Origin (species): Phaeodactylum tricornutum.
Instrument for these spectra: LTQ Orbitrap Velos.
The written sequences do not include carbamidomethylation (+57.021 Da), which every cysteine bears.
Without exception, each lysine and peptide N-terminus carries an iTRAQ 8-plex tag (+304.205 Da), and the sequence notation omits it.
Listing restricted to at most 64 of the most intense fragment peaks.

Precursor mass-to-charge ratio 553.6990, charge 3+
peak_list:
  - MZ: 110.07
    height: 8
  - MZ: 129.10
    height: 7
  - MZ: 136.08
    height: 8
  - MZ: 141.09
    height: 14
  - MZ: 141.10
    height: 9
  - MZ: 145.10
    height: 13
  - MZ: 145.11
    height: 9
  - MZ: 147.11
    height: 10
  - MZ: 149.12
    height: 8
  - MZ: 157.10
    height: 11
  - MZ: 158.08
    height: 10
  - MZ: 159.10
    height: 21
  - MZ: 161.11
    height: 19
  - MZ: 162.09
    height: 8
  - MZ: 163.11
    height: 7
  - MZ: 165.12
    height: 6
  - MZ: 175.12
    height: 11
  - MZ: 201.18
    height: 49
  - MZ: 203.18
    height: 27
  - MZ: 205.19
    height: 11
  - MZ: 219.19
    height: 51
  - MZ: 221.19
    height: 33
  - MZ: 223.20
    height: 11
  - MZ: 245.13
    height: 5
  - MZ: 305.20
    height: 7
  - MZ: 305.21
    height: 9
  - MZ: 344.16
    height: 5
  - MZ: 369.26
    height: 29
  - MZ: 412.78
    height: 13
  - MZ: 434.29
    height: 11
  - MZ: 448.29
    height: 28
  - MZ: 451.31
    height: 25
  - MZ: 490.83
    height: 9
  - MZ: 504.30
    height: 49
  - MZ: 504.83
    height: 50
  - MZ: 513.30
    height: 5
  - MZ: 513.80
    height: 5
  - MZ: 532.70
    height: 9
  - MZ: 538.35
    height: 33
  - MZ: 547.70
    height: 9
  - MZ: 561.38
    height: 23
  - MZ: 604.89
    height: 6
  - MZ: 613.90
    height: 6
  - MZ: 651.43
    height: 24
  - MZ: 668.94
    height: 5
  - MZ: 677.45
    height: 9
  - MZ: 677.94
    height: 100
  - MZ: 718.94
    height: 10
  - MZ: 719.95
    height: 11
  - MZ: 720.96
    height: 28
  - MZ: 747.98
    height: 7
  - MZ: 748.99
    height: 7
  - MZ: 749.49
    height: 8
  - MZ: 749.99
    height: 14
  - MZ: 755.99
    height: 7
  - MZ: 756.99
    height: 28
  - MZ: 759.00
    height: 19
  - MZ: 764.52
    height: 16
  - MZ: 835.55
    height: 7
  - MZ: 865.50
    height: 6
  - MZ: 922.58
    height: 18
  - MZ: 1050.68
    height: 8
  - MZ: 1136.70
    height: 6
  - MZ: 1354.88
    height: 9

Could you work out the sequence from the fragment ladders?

At charge 3+, a precursor m/z of 553.6990 gives a neutral mass of 1658.075 Da.

y series, C-terminal end first, starting from the mass of water plus a proton (19.018):
y1 451.31: +432.29 = K(+304.21)
y2 538.35: +87.04 = S
y3 651.43: +113.08 = L/I
y4 764.52: +113.09 = L/I
y5 835.55: +71.03 = A
y6 922.58: +87.03 = S
Delta mass, final y ion to intact peptide (MH+): 736.50 = K(+304.21) with the terminal +304.21

The spectrum matches KSALLSK, whose calculated mass is 1658.086 Da. Caveat: nothing in these steps tells L from I.

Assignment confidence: high, 99%
Annotation: tag ion = 305.21 | b1++ = 369.26 | b2++ = 412.78 | y1-NH3+ = 434.29 | b3++ = 448.29 | y1+ = 451.31 | b4++ = 504.83 | y2+ = 538.35 | parent-H2O+++ = 547.70 | b5++ = 561.38 | b6++ = 604.89 | y3+ = 651.43 | y4+ = 764.52 | y5+ = 835.55 | y6+ = 922.58